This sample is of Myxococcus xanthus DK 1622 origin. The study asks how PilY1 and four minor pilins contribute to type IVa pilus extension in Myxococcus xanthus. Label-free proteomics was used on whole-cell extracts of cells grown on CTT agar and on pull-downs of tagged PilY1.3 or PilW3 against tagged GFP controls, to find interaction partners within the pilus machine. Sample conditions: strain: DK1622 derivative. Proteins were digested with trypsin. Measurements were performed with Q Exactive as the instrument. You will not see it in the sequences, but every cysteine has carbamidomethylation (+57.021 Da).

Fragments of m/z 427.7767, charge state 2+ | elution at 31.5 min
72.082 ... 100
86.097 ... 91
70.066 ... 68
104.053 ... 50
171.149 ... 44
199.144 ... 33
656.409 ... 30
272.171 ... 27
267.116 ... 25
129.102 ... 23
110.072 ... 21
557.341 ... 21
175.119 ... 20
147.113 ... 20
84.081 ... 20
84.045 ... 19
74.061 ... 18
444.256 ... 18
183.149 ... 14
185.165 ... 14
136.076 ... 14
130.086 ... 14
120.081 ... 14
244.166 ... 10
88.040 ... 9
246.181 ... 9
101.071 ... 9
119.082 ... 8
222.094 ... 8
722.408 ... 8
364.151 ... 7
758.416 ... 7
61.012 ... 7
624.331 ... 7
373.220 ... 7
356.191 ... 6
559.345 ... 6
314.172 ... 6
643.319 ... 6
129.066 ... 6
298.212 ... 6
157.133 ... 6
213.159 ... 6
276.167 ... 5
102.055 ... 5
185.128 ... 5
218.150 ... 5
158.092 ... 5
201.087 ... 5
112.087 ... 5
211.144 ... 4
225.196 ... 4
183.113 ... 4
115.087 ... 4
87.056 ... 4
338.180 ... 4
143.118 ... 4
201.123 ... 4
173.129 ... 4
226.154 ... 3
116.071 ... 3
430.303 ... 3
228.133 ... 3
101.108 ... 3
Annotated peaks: 175.119 is y1, 276.167 is y2, 373.220 is y3, 444.256 is y4, 557.341 is y5, 656.409 is y6, 199.144 is b2, 298.212 is b3, 158.092 is y1-NH3, 356.191 is y3-NH3, 171.149 is a2, 157.133 is int(IA-CO), 185.128 is int(IA), 185.165 is int(VI-CO), 213.159 is int(VI), 70.066 is Imm-P, 72.082 is Imm-V, 74.061 is Imm-T, 86.097 is Imm-L/I, 112.087 is Imm-R-NH3
Likeliest peptide: VVVIAPTR
Probability correct: 99%
Mods: none | Monoisotopic mass: 853.5385 Da | Share of listed intensity explained: 53% | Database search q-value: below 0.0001 | From protein: Helicase, DEAD/DEAH family (MXAN_2148, Q1DAF2) | Taxon: Myxococcus xanthus